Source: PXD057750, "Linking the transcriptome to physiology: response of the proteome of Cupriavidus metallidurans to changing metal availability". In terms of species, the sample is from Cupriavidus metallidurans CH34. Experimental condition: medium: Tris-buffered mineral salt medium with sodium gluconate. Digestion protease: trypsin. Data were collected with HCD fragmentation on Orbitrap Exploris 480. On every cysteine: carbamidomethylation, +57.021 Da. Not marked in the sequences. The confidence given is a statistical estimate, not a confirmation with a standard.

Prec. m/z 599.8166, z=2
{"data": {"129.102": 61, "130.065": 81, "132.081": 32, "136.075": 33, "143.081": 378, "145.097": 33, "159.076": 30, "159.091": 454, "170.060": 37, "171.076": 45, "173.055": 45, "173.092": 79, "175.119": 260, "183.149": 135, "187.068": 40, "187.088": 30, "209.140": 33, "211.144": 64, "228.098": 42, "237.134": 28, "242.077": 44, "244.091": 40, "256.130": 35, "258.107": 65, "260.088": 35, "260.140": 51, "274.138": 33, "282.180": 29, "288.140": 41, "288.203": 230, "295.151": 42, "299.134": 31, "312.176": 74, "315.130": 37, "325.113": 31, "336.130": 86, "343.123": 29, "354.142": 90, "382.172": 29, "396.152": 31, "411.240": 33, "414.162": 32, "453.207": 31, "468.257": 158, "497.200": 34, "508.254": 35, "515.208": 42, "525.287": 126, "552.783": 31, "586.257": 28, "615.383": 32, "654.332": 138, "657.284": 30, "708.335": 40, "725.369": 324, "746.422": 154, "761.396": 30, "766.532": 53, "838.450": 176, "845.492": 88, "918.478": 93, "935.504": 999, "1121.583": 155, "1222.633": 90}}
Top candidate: ESHVMLVDLR (99%)
Modifications: none
Chemical formula: C51H87N15O16S
Monoisotopic mass: 1197.6176 Da
Error: +0.9 ppm
Explained intensity: 16%
Bonds covered: 5 of 9
Organism: Cupriavidus metallidurans
Precursor neutral mass: 1197.619 Da
Cleavage: one end was not made by the enzyme
Residues whose order the peaks leave open: E1-H3, L6-D8
What each peak is: 175.119 [y1] | 288.203 [y2] | 746.422 [y6] | 354.142 [b3] | 845.492 [y7] | 336.130 [b3-H2O] | 615.383 [y5] | 453.207 [b4]